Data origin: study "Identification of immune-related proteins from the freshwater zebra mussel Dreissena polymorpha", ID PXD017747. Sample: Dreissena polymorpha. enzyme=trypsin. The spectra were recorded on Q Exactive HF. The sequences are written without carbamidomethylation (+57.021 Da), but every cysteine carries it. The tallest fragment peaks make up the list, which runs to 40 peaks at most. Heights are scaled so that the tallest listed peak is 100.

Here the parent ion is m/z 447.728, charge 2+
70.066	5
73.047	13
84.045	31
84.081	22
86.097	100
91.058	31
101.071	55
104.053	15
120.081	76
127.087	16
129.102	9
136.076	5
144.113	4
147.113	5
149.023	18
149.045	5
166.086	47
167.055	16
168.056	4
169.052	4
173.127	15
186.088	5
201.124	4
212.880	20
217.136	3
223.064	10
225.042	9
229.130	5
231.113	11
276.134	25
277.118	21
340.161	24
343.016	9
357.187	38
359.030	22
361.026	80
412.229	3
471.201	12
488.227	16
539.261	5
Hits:
1. K[Carbamyl]GQMIQF - 85%
2. [Carbamyl]-KGQMIQF - 5%
The fragments leave the site open.
Modifications: carbamylation on K1
Formula: C39H63N11O11S
Theoretical neutral mass: 893.4429 Da
Share of listed intensity explained: 58%
Organism: Dreissena polymorpha
Precursor neutral mass: 893.441 Da
Peak annotations, assuming the first: 84.045 immonium Q-NH3; 86.097 immonium L/I; 101.071 immonium Q; 104.053 immonium M; 120.081 immonium F; 144.113 a1+; 166.086 y1+; 186.088 int(GQ); 229.130 b2+; 276.134 y2-H2O+; 277.118 y2-NH3+; 340.161 b3-NH3+; 357.187 b3+; 471.201 b4-NH3+; 488.227 b4+